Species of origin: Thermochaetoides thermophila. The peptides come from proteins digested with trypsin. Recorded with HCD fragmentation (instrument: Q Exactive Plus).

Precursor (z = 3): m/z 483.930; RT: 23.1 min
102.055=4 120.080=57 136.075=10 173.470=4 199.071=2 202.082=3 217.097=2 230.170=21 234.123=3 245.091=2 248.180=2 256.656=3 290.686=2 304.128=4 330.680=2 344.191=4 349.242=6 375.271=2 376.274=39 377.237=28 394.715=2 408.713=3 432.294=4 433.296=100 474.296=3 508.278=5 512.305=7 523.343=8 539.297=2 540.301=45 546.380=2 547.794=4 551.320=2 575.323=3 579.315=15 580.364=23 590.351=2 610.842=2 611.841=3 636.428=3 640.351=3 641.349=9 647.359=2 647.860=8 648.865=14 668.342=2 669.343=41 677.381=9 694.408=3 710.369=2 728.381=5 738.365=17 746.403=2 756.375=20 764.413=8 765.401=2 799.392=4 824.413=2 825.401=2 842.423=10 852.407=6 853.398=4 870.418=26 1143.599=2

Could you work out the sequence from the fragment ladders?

A neutral mass of 1448.768 Da follows from the precursor at m/z 483.930 with charge 3+.

With water plus a proton (19.018) as the starting point, the y ladder from the C-terminus reads:
y1 376.274: +357.256 = K(+229.16)
y2 433.296: +57.022 = G
y3 580.364: +147.068 = F
y4 694.408: +114.044 = N
Subtracting the last y ion from MH+: 755.37 = an unresolved gap

The b series goes from the N-terminus, and its starting value is a proton (1.007):
b1 377.237: +376.230 = F with the terminal +229.16
b2 540.301: +163.064 = Y
b3 669.343: +129.042 = E
b4 756.375: +87.032 = S
b5 870.418: +114.043 = N
Between the last b ion and the whole peptide (MH+ - H2O): 561.35 = an unresolved gap

Answer: the peptide is (tmt)-FYESNFGK(tmt), with calculated mass 1448.771 Da.

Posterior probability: 0.99
Identified fragments:
mz,ion
376.274,y1
433.296,y2
580.364,y3
290.686,y3^2+
694.408,y4
377.237,b1
540.301,b2
669.343,b3
756.375,b4
870.418,b5
677.381,y4-NH3
764.413,y5-NH3
738.365,b4-H2O
852.407,b5-H2O
853.398,b5-NH3
349.242,a1
512.305,a2
641.349,a3
728.381,a4
842.423,a5
202.082,int. SN
102.055,imm E
120.080,imm F
136.075,imm Y
230.170,cleaved tag